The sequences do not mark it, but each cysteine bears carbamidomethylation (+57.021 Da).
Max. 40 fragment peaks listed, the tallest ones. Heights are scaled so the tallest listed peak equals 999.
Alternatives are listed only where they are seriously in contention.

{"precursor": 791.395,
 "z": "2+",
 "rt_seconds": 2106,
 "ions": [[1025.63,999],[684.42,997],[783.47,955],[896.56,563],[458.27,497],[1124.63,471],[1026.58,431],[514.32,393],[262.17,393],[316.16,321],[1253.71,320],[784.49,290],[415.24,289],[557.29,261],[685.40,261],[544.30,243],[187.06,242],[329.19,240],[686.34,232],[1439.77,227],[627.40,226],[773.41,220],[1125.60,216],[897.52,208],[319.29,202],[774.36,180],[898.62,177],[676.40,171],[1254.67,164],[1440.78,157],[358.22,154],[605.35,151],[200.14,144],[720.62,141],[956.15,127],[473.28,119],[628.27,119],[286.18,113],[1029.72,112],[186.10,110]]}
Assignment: [+43.0058]-VGEEVEIVGIHDSR (90%)
Modifications: carbamylation on the N-terminus
Elemental formula: C66H108N20O25
Theoretical neutral mass: 1580.7794 Da
Bonds covered: 11 of 13
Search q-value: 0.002
Order taken from the database: H11-D12, S13-R14
What each peak is: 1025.63 [y9], 684.42 [y6], 783.47 [y7], 896.56 [y8], 458.27 [b4], 1124.63 [y10], 1026.58 [y9 iso1], 514.32 [y4], 262.17 [y2], 1253.71 [y11], 784.49 [y7 iso1], 557.29 [b5], 685.40 [y6 iso1], 329.19 [b3], 686.34 [b6], 1439.77 [y13], 627.40 [y5], 1125.60 [y10 iso1], 897.52 [y8 iso1], 1254.67 [y11 iso1], 1440.78 [y13 iso1], 200.14 [b2], 720.62 [y13++], 628.27 [y5 iso1]

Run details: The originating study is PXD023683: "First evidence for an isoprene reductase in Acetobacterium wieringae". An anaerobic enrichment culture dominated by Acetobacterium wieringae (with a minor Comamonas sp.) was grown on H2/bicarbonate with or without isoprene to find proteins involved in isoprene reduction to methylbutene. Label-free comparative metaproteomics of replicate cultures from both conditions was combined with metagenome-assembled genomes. The sample: organism: enrichment culture (Acetobacterium wieringae and Comamonas sp.); material: cells; medium: H2/bicarbonate minimal medium; treatment: isoprene; time: 10 days. Proteins were cut into peptides with trypsin. Run on Orbitrap Fusion Lumos, fragmented with HCD. Fragment tolerance: 0.5 m/z.